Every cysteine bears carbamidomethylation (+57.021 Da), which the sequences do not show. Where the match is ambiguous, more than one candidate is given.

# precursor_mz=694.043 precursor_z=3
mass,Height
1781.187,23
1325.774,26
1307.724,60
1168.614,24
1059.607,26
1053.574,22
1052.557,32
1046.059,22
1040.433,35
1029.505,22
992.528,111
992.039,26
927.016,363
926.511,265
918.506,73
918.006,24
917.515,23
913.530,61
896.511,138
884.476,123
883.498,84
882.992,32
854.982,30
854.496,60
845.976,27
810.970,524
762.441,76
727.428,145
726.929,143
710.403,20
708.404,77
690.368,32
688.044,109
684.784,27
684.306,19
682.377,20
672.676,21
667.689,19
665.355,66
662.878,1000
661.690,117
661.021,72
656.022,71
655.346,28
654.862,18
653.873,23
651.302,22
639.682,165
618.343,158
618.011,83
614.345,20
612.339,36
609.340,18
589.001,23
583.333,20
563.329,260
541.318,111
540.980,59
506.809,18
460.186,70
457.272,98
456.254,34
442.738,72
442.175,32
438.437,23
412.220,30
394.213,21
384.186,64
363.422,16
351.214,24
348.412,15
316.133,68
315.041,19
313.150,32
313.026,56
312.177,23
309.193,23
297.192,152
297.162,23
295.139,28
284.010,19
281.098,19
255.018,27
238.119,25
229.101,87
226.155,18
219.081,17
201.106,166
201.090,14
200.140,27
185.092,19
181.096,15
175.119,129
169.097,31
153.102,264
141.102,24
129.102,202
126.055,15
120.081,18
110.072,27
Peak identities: 175.119 y1; 563.329 y5; 913.530 y8; 457.272 y8(2+); 506.809 y9(2+); 614.345 y11(2+); 662.878 y12(2+); 726.929 y13(2+); 762.441 y14(2+); 810.970 y15(2+); 854.496 y16(2+); 882.992 y17(2+); 589.001 y17(3+); 926.511 y18(2+); 618.011 y18(3+); 992.039 y19(2+); 661.690 y19(3+); 229.101 b2; 316.133 b3; 460.186 b5; 351.214 y3-H2O; 896.511 y8-NH3; 1307.724 y12-NH3; 653.873 y12-H2O(2+); 845.976 y16-NH3(2+); 917.515 y18-H2O(2+); 918.006 y18-NH3(2+); 442.175 b5-H2O; 201.106 a2; 688.044 p-H2O(3+); 141.102 int PA-CO; 169.097 int PA; 185.092 int SP; 200.140 int AK; 219.081 int MS; 226.155 int KP; 295.139 int PSQ-H2O; 297.192 int PAK; 313.150 int PSQ; 412.220 int PSQV; 609.340 int PAKPSQ; 618.343 y18(3+) 13C; 727.428 y13(2+) 13C; 927.016 y18(2+) 13C
ID: PMSGSPAKPSQVPPRPPPPR 0.99
Modifications: none
Formula: C92H150N28O25S
Bonds covered: 13 of 19
Measured neutral mass: 2079.107 Da
Order taken from the database: S10-Q11, P13-R15

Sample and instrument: Taxon: Homo sapiens. Fragmentation was carried out by HCD.